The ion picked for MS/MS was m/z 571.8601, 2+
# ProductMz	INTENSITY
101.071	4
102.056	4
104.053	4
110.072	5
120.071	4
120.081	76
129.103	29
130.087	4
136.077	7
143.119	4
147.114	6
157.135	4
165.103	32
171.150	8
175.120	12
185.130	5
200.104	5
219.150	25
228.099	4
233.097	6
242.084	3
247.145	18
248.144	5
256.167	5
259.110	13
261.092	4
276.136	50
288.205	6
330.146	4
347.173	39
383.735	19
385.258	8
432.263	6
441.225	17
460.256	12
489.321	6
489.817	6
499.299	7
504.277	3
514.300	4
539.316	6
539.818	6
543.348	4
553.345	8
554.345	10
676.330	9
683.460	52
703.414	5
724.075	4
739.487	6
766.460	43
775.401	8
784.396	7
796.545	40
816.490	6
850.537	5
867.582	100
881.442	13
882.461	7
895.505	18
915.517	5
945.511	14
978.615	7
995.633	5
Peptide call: FQAILPLRGK
Conf.: 85%
Alternatives: none
Modifications: none
Monoisotopic mass: 1141.6972 Da
Matched intensity: 60%
Bonds covered: 5 of 9
Residues the ladder does not order: L5-G9
Ions assigned:
m/z 147.114: y1 +K
m/z 683.460: y6
m/z 796.545: y7 +I
m/z 867.582: y8 +A
m/z 995.633: y9 +Q
m/z 276.136: b2 +FQ
m/z 347.173: b3 +A
m/z 460.256: b4 +I
m/z 129.103: y1-H2O
m/z 130.087: y1-NH3
m/z 553.345: y5-NH3
m/z 978.615: y9-NH3
m/z 259.110: b2-NH3
m/z 330.146: b3-NH3
m/z 766.460: b7-NH3
m/z 248.144: a2
m/z 432.263: a4
m/z 157.135: internal-AI-CO
m/z 185.130: internal-AI
m/z 200.104: internal-QA
m/z 101.071: imm Q
m/z 120.081: imm F

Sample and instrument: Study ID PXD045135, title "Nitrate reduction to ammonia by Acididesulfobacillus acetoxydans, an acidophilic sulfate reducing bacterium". Sample from Acididesulfobacillus acetoxydans. Cells sonicated, proteins reduced, alkylated, captured by protein aggregation capture, trypsin digested, C8 cleanup; nanoLC EASY-nLC1000 C18 50 min gradient, Orbitrap Exploris 480 DDA, MaxQuant LFQ. Sample details: strain: DSM 29876; material: cells; medium: anoxic basal medium with glycerol and yeast extract; time: mid-exponential phase; treatment: sulfate as electron acceptor (20 mM sulfate). Proteolysis was carried out with trypsin. Fragmentation was carried out by HCD, with Orbitrap Exploris 480 as the instrument.